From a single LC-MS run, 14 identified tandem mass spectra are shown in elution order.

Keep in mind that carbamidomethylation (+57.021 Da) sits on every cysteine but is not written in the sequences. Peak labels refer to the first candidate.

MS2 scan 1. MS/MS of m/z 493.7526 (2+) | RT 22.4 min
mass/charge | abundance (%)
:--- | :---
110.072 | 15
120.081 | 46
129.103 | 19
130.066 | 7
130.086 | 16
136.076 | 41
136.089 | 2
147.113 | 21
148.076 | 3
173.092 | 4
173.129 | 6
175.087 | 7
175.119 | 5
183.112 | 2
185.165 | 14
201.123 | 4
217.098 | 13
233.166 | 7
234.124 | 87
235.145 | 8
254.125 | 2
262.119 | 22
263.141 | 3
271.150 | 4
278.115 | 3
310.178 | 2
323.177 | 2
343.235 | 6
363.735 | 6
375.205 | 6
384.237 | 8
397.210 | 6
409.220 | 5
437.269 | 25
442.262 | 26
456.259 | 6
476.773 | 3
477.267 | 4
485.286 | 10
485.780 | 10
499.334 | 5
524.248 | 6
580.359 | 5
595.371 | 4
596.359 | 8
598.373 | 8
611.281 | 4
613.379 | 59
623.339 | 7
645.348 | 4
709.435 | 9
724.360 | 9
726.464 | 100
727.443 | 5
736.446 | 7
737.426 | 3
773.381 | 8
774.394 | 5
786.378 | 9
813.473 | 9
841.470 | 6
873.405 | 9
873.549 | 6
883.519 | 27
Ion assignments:
175.119  y1+
409.220  y3+
524.248  y4+
786.378  y6+
873.405  y7+
201.123  b2+
183.112  b2-H2O+
173.129  a2+
136.076  immonium Y
Best hit: ISYVDAYR (90%)
Mass error: +3.8 ppm
Share of listed intensity explained: 11%
Order not shown by the fragments: Y3-V4, A6-Y7

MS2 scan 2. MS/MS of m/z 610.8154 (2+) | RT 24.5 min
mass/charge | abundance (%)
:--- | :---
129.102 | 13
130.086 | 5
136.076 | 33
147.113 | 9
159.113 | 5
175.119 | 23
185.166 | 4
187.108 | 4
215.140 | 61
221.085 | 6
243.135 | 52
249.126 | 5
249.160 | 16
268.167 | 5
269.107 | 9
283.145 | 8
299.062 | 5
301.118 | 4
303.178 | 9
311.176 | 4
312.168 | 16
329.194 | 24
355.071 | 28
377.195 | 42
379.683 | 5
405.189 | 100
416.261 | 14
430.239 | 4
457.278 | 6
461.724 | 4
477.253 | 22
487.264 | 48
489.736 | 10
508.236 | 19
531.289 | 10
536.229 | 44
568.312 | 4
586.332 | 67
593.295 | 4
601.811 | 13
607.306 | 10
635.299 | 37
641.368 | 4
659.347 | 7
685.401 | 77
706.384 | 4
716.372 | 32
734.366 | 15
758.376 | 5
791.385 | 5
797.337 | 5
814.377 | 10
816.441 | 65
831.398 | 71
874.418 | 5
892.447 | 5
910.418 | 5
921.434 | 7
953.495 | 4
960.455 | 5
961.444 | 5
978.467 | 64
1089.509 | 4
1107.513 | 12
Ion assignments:
175.119  y1+
329.194  y3+
430.239  y4+
487.264  y5+
586.332  y6+
685.401  y7+
816.441  y8+
953.495  y9+
477.253  y9++
405.189  b4+
536.229  b5+
635.299  b6+
734.366  b7+
791.385  b8+
312.168  y3-NH3+
874.418  b9-H2O+
377.195  a4+
508.236  a5+
607.306  a6+
601.811  precursor-H2O++
269.107  internal HM
Best hit: [-17.0265]-QGVHMVVGTPGR (99%)
Mass error: +2.5 ppm
Share of listed intensity explained: 53%
Order not shown by the fragments: Q1-V3, P10-G11

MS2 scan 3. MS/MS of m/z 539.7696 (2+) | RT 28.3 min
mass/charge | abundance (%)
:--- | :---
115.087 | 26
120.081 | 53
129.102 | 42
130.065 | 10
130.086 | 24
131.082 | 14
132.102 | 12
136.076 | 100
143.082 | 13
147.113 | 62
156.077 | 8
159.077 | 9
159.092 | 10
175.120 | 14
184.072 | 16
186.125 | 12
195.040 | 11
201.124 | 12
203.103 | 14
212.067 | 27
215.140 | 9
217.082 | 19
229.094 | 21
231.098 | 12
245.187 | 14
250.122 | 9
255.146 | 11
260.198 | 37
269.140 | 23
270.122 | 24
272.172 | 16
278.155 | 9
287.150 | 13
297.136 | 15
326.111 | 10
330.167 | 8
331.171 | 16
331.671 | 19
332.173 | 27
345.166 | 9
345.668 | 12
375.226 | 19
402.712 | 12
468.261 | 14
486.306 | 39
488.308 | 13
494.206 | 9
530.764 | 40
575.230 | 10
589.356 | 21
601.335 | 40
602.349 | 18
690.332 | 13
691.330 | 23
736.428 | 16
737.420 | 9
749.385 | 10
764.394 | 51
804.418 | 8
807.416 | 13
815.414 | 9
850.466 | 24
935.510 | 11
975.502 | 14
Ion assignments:
175.120  y1+
272.172  y2+
486.306  y4+
601.335  y5+
764.394  y6+
255.146  y2-NH3+
297.136  b2-H2O+
575.230  b4-H2O+
287.150  a2+
530.764  precursor-H2O++
330.167  internal DTL
136.076  immonium Y
159.092  immonium W
Best hit: QWYDTLPR (99%)
Mass error: +0.3 ppm
Share of listed intensity explained: 29%
Order not shown by the fragments: Q1-W2, T5-L6
Likely interfering peptide: NNNFTLDLK (2+, m/z 539.78): y1+ 147.113, b2+ 229.094, y2+ 260.198, y3+ 375.226, y4+ 488.308, y5+ 589.356, y6+ 736.428, y7+ 850.466

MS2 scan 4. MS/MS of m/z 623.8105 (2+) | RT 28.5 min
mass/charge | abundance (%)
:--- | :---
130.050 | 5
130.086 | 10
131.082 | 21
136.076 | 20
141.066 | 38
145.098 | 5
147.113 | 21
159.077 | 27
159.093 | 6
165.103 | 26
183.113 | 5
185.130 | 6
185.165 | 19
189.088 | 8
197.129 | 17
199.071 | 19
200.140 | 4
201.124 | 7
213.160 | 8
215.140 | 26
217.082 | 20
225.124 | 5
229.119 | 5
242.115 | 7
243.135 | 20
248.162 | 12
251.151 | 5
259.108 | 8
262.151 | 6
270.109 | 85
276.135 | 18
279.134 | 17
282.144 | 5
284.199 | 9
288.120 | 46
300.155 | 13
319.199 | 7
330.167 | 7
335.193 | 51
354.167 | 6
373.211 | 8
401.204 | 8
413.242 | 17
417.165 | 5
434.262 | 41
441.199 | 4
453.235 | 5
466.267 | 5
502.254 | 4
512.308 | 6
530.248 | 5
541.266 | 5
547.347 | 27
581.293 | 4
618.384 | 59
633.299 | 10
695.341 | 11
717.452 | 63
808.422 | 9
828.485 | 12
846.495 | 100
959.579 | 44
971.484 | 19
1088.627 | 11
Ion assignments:
147.113  y1+
319.199  y3+
466.267  y4+
581.293  y5+
695.341  y6+
808.422  y7+
971.484  y8+
276.135  b2+
130.086  y1-NH3+
200.140  y2-H2O+
201.124  y2-NH3+
282.144  y5-H2O++
541.266  y9-H2O++
259.108  b2-NH3+
136.076  immonium Y
Best hit: FQYINDFTAK (90%)
Mass error: +2.8 ppm
Share of listed intensity explained: 13%
Order not shown by the fragments: F1-Q2, T8-A9
Likely interfering peptide: ASEIEVAIVSTK (2+, m/z 623.85): b2+ 159.077, y2+ 248.162, b3+ 288.120, y3+ 335.193, b4+ 401.204, y4+ 434.262, b5+ 530.248, y5+ 547.347, y6+ 618.384, y7+ 717.452, y8+ 846.495, y9+ 959.579, y10+ 1088.627

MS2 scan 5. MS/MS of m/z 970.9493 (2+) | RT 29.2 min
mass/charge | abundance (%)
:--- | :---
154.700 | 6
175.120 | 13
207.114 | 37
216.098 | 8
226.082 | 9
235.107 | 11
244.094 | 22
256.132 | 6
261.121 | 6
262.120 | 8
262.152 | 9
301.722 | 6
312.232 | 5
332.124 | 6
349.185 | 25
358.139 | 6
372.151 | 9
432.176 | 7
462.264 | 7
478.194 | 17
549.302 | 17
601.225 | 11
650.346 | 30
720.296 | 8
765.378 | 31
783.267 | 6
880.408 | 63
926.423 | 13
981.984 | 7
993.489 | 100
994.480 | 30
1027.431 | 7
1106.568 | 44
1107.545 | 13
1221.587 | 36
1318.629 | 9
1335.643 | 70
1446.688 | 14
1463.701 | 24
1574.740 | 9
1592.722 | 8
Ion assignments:
175.120  y1+
262.152  y2+
349.185  y3+
462.264  y4+
549.302  y5+
650.346  y6+
765.378  y7+
880.408  y8+
993.489  y9+
1106.568  y10+
1221.587  y11+
1335.643  y12+
1463.701  y13+
235.107  b2+
478.194  b4+
720.296  b6+
1592.722  b14+
1318.629  y12-NH3+
1446.688  y13-NH3+
1574.740  y14-H2O+
332.124  b3-NH3+
207.114  a2+
216.098  internal NE-CO
226.082  internal NE-H2O
244.094  internal NE
262.120  internal FN
358.139  internal QND
372.151  internal NEQ
Best hit: SFNEQNDILDDTSLSSR (99%)
Mass error: +4.2 ppm
Share of listed intensity explained: 84%
Order not shown by the fragments: S1-F2, N3-E4

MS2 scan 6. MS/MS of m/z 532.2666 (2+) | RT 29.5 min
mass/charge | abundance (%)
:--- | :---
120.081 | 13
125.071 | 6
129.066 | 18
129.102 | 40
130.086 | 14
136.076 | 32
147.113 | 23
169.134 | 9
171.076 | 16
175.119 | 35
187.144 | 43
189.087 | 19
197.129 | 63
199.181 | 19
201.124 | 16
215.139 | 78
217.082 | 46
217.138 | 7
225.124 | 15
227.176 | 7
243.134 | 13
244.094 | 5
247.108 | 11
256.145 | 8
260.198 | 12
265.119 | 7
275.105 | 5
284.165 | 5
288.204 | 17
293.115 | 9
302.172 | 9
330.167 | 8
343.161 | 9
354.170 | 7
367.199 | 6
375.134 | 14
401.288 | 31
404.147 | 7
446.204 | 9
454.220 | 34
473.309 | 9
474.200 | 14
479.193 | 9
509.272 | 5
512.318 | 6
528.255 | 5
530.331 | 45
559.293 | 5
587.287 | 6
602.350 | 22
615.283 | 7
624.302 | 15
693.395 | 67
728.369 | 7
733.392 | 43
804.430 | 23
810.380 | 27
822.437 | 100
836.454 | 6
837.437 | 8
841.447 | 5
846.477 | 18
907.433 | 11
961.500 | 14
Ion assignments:
147.113  y1+
509.272  y4+
624.302  y5+
810.380  y6+
907.433  y7+
454.220  y7++
130.086  y1-NH3+
129.102  a2+
120.081  immonium F
Best hit: GVPWDNFTK (90%)
Mass error: +4.9 ppm
Share of listed intensity explained: 15%
Order not shown by the fragments: G1-V2, N6-T8
Likely interfering peptide: TDLMENVIK (2+, m/z 531.78): b2+ 217.082, y2+ 260.198, b3+ 330.167, y4+ 473.309, y5+ 602.350, y6+ 733.392, y7+ 846.477, y8+ 961.500

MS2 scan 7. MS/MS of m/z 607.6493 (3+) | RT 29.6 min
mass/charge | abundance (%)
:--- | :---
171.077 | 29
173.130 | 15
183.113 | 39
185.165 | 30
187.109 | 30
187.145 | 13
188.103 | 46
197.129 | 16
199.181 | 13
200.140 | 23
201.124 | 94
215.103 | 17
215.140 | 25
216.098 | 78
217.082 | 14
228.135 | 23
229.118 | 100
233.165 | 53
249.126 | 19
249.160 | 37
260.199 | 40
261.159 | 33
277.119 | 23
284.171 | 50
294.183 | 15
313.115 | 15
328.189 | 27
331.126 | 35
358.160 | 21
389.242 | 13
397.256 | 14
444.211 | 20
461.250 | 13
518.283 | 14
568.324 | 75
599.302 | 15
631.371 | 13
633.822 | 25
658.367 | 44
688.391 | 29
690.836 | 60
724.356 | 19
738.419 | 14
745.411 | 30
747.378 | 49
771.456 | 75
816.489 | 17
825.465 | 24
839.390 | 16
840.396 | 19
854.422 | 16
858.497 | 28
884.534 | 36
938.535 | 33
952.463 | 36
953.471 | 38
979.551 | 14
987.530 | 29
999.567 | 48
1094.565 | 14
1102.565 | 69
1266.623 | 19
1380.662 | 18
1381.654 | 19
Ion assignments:
260.199  y2+
187.145  y3++
688.391  y6+
816.489  y7+
979.551  y8+
1094.565  y9+
1266.623  y11+
633.822  y11++
1380.662  y12+
690.836  y12++
747.378  y13++
854.422  y15++
229.118  b2+
328.189  b3+
201.124  a2+
444.211  internal KEEG
1381.654  y12+ isotope
Best hit: LDVLNGDDYKEEGILK (99%)
Mass error: +3.1 ppm
Share of listed intensity explained: 29%
Order not shown by the fragments: G6-D7, E11-G13, L15-K16

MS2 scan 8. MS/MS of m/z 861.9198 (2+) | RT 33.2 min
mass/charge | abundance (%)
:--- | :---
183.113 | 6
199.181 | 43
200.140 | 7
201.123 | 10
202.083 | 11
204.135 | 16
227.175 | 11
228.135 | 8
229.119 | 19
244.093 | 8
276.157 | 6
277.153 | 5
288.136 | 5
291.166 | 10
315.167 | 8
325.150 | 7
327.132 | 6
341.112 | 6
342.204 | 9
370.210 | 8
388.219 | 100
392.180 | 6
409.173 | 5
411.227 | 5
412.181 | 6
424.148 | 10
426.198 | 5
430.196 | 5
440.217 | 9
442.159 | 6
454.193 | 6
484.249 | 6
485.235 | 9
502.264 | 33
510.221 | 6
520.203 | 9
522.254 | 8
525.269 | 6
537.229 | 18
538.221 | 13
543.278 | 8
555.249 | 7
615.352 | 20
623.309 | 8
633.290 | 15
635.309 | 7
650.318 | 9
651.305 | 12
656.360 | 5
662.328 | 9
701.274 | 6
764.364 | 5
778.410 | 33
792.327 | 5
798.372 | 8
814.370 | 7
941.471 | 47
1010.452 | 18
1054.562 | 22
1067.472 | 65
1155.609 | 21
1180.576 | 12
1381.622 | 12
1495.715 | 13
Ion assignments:
276.157  y2+
635.309  y5+
798.372  y6+
1010.452  y8+
1067.472  y9+
1381.622  y12+
229.119  b2+
342.204  b3+
543.278  b5+
656.360  b6+
502.264  y4-H2O+
411.227  b4-H2O+
525.269  b5-H2O+
201.123  a2+
315.167  internal ISN
430.196  internal DISN
Best hit: IDISNIGPDYDMIEK (99%)
Mass error: +4.0 ppm
Share of listed intensity explained: 26%
Order not shown by the fragments: I1-D2, S4-N5, P8-D9, D11-I13, E14-K15

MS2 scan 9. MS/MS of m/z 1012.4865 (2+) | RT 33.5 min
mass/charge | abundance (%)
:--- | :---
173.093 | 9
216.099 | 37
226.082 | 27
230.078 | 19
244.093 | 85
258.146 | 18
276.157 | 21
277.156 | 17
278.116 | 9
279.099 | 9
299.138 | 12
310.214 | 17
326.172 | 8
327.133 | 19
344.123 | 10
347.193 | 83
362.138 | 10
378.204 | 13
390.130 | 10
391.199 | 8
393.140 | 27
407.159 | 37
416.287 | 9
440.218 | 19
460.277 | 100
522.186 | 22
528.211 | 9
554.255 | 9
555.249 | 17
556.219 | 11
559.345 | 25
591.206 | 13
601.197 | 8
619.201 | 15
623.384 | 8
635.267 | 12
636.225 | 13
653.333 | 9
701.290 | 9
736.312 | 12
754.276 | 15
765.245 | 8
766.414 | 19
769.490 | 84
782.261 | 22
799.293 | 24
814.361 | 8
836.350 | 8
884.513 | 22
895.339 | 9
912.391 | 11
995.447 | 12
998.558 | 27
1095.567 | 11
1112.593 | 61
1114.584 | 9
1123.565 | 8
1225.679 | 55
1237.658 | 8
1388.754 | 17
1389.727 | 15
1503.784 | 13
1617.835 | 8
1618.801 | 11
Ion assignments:
276.157  y2+
347.193  y3+
460.277  y4+
559.345  y5+
769.490  y7+
884.513  y8+
998.558  y9+
1112.593  y10+
1225.679  y11+
1388.754  y12+
1617.835  y14+
244.093  b2+
407.159  b3+
522.186  b4+
636.225  b5+
799.293  b6+
912.391  b7+
258.146  y2-H2O+
1095.567  y10-NH3+
226.082  b2-H2O+
390.130  b3-NH3+
619.201  b5-NH3+
782.261  b6-NH3+
895.339  b7-NH3+
216.099  a2+
230.078  internal DN
277.156  internal YL
278.116  internal NY
279.099  internal YD
310.214  internal PLV
326.172  internal DPL
327.133  internal NDP
344.123  internal NND
391.199  internal NYL
393.140  internal YDN
440.218  internal NDPL
623.384  internal PLVIAE
Best hit: NEYDNYLNNDPLVIAEK (99%)
Mass error: +2.5 ppm
Share of listed intensity explained: 77%
Order not shown by the fragments: N1-E2, P11-L12, E16-K17

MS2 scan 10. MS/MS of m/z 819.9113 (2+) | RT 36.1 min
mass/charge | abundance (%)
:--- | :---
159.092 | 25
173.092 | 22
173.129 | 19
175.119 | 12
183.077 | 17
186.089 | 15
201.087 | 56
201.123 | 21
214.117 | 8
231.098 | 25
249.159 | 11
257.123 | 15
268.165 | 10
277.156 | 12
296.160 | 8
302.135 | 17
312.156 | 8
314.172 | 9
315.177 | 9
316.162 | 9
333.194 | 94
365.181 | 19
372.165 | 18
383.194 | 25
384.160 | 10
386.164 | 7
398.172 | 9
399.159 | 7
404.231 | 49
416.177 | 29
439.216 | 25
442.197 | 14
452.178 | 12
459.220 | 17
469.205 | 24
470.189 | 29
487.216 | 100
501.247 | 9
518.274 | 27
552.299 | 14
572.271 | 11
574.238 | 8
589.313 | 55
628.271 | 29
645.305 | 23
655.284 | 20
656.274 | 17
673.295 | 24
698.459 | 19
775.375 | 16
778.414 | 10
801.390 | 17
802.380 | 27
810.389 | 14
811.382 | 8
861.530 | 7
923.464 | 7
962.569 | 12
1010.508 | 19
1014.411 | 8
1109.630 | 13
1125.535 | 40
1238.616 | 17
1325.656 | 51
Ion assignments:
439.216  y3+
552.299  y4+
810.389  y6+
923.464  y7+
1010.508  y8+
1125.535  y9+
1238.616  y10+
1325.656  y11+
201.087  b2+
314.172  b3+
183.077  b2-H2O+
296.160  b3-H2O+
383.194  b4-H2O+
173.092  a2+
Best hit: EAISIDSLEEIYEK (99%)
Mass error: +2.7 ppm
Share of listed intensity explained: 24%
Order not shown by the fragments: E1-A2, Y12-K14

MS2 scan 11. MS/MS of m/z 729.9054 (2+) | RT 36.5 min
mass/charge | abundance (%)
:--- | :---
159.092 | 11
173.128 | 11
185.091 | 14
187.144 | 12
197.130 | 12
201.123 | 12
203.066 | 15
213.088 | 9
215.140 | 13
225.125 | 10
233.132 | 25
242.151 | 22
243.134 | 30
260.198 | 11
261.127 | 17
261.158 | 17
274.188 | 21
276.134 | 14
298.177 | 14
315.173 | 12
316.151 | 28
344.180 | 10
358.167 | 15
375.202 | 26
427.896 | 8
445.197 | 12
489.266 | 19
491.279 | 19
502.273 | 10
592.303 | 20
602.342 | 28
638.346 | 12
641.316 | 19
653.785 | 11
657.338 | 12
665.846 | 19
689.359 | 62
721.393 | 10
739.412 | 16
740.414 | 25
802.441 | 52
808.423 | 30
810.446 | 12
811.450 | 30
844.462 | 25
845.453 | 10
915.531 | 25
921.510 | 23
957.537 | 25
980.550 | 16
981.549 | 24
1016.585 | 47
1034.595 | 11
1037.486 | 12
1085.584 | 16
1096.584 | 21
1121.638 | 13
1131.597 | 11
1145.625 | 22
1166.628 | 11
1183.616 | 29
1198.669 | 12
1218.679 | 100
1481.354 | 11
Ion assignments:
274.188  y2+
844.462  y7+
957.537  y8+
1085.584  y9+
1198.669  y10+
261.127  b2+
502.273  b4+
197.130  b2-CH4SO+
233.132  a2+
721.393  precursor-NH3++
Best hit: M[+15.9949]LLQILVDQDVR (90%)
Mass error: +3.5 ppm
Share of listed intensity explained: 14%
Order not shown by the fragments: M1-L2, L6-D10, V11-R12
Likely interfering peptide: SDLETLLSNLNNK (2+, m/z 730.89): b2+ 203.066, y2+ 261.158, b3+ 316.151, y3+ 375.202, y6+ 689.359, y7+ 802.441, y8+ 915.531

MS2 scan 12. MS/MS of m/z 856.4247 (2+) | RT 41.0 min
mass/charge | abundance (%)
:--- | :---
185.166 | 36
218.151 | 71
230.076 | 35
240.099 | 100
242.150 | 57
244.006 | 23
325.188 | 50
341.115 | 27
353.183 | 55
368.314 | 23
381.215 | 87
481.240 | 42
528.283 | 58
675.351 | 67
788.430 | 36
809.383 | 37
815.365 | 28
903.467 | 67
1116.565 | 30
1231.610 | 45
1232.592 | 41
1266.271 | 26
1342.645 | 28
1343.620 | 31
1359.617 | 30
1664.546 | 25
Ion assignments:
218.151  y2+
381.215  y3+
528.283  y4+
675.351  y5+
788.430  y6+
903.467  y7+
1116.565  y9+
1231.610  y10+
240.099  b2+
353.183  b3+
481.240  b4+
809.383  b7+
1342.645  y11-NH3+
325.188  a3+
230.076  internal DN
242.150  internal QI
Best hit: [-17.0265]-QQIQDNVDLFFYAK (99%)
Mass error: +5.6 ppm
Share of listed intensity explained: 75%
Order not shown by the fragments: Q1-Q2, N6-V7, A13-K14

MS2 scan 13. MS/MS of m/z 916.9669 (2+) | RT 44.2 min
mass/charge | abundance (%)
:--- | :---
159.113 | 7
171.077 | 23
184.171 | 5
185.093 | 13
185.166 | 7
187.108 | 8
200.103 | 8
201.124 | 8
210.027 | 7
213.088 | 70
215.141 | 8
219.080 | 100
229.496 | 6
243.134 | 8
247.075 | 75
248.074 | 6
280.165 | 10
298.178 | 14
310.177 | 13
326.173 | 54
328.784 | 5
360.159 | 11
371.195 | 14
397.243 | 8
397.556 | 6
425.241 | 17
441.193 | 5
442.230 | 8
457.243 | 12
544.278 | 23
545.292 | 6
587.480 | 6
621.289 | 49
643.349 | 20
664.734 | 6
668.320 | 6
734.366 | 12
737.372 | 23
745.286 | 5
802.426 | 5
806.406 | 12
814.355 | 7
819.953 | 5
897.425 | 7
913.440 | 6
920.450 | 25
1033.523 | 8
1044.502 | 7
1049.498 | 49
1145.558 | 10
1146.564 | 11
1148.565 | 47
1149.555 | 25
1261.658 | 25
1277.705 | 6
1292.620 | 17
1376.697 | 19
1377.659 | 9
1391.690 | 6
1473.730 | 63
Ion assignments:
621.289  y5+
734.366  y6+
1044.502  y8+
1145.558  y9+
1292.620  y10+
1391.690  y11+
243.134  b2+
371.195  b3+
442.230  b4+
215.141  a2+
1146.564  y9+ isotope
Best hit: IEQAVFTFYLPFDDK (90%)
Mass error: +8.7 ppm
Share of listed intensity explained: 14%
Order not shown by the fragments: I1-E2, F8-Y9, P11-K15
Likely interfering peptide: DMLPDIVENYVSFYK (2+, m/z 916.94): b2+ 247.075, y2+ 310.177, b3+ 360.159, y3+ 457.243, y4+ 544.278, y5+ 643.349, y6+ 806.406, y7+ 920.450, y8+ 1049.498, y9+ 1148.565, y12+ 1473.730

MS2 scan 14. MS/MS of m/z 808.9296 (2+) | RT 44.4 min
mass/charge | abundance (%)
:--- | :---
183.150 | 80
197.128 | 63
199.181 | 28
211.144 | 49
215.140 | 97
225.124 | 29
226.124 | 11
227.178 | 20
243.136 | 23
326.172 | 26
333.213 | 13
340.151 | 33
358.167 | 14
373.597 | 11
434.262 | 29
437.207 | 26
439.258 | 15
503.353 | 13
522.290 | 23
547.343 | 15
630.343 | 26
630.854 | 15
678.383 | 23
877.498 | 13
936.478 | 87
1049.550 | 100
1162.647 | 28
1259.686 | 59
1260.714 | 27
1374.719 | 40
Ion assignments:
333.213  y3+
434.262  y4+
547.343  y5+
678.383  y6+
936.478  y8+
1049.550  y9+
1162.647  y10+
1259.686  y11+
630.343  y11++
1374.719  y12+
243.136  b2+
358.167  b3+
225.124  b2-H2O+
340.151  b3-H2O+
437.207  b4-H2O+
215.140  a2+
183.150  internal PI-CO
199.181  internal II-CO
211.144  internal PI
227.178  internal II
326.172  internal IDP
439.258  internal IDPI
Best hit: EIDPIIEEMLTSVK (99%)
Mass error: +4.2 ppm
Share of listed intensity explained: 83%
Order not shown by the fragments: E1-I2, S12-K14

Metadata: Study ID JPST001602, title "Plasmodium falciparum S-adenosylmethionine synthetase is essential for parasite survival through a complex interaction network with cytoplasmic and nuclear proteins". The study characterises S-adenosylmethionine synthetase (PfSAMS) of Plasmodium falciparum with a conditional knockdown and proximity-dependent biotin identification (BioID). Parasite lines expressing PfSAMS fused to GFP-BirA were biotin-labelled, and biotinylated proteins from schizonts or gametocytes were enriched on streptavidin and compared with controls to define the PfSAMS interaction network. Sample details: organism: Plasmodium falciparum; strain: NF54; extract: streptavidin pull-down of biotinylated proteins; method: nanoLC-MS/MS Orbitrap Exploris 480 DDA positive mode. Peptides were produced with trypsin as the protease. MS/MS fragmentation: HCD.